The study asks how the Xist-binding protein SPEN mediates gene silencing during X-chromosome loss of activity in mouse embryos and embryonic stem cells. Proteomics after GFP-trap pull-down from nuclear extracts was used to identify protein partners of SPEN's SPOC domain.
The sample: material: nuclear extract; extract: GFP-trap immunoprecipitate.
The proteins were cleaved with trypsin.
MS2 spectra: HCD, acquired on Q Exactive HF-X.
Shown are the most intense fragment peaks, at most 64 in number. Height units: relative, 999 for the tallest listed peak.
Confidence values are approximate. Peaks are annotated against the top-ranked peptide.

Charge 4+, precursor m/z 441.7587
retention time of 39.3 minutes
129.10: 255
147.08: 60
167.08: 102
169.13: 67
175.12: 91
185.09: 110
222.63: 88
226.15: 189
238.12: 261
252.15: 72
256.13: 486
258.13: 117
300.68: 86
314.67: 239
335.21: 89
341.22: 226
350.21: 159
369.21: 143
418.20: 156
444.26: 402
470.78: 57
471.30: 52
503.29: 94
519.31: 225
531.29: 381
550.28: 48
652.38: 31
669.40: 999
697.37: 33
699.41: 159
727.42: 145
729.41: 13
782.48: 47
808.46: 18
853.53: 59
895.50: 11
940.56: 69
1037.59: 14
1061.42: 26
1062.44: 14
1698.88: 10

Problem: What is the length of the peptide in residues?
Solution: 17 residues in total.

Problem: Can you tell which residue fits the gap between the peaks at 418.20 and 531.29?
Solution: Peak-to-peak difference 113.09; matches leucine or isoleucine (L/I), residue mass 113.08.

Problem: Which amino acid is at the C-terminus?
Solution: R = arginine.

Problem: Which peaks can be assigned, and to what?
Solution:
| m/z | ion |
|---|---|
| 175.12 | y1+ +R |
| 444.26 | y4+ +PAT |
| 222.63 | y4++ |
| 669.40 | y6+ +PK |
| 335.21 | y6++ |
| 782.48 | y7+ +I |
| 853.53 | y8+ +A |
| 940.56 | y9+ +S |
| 470.78 | y9++ |
| 519.31 | y10++ +P |
| 418.20 | b4+ |
| 531.29 | b5+ +L |
| 314.67 | b6++ +P |
| 727.42 | b7+ +V |
| 652.38 | y6-NH3+ |
| 147.08 | a2+ |
| 503.29 | a5+ |
| 699.41 | a7+ |
| 167.08 | int PS-H2O |
| 185.09 | int PS |
| 226.15 | int PK |
| 238.12 | int PSA-H2O |
| 256.13 | int PSA |
| 369.21 | int PSAI |

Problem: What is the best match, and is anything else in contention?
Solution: SSSRLPVPSAIPKPATR
Reliability: confident